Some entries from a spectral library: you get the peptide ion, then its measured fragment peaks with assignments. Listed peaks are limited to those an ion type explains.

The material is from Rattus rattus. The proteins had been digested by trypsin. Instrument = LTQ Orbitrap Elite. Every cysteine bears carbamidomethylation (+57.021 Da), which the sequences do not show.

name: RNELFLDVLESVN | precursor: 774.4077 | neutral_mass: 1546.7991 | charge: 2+
215.140 | 7 <int. EL-CO>
232.131 | 7 <y2>
243.134 | 13 <int. EL>
660.345 | 17 <b5>
888.463 | 68 <b7>
987.527 | 100 <b8>
1100.612 | 38 <b9>
1229.661 | 42 <b10>
1298.678 | 62 <b11-H2O>
1316.681 | 27 <b11>
Chance of being right: 99%